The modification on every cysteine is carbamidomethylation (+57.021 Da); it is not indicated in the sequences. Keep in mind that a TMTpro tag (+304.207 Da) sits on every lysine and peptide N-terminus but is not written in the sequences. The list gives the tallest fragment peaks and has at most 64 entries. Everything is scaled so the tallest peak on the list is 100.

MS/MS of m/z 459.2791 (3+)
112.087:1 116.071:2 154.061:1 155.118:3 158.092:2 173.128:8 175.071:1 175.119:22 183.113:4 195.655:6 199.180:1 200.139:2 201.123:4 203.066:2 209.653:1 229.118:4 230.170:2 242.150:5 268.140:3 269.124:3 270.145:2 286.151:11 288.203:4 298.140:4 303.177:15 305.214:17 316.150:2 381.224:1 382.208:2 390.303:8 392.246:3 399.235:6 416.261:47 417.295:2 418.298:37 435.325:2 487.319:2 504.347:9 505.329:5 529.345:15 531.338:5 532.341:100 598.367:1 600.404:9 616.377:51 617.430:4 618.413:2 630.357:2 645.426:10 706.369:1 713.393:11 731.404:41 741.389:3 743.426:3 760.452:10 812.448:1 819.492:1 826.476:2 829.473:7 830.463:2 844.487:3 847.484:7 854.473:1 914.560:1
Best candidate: LNIDSIIQR
Confidence: 0.99
Calculated mass: 1374.8156 Da
Precursor mass error: -0.1 ppm
Explained intensity: 87%
Peaks accounted for:
immonium R-NH3 112.087
y1-NH3+ 158.092
int. SI-CO 173.128
int. DS-CO 175.071
y1+ 175.119
int. SI-H2O 183.113
int. SI 201.123
int. DS 203.066
int. ID 229.118
int. IQ 242.150
y2-NH3+ 286.151
int. IDS-H2O 298.140
y2+ 303.177
tag ion 305.214
int. IDS 316.150
a1+ 390.303
y3-NH3+ 399.235
y3+ 416.261
b1+ 418.298
a2+ 504.347
y4+ 529.345
b2+ 532.341
y5-H2O+ 598.367
y5+ 616.377
a3+ 617.430
b3+ 645.426
y6-H2O+ 713.393
y6+ 731.404
b4-NH3+ 743.426
b4+ 760.452
a5+ 819.492
y7-H2O+ 826.476
b5-H2O+ 829.473
b5-NH3+ 830.463
y7+ 844.487
b5+ 847.484

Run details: Sample origin: Rattus norvegicus. Experimental condition: material: hippocampus; time: aged (70 weeks old at start); tmt mix: ethanol gavage and water gavage rats; fraction: 10. Protein cleavage by trypsin. Measured on Q Exactive HF.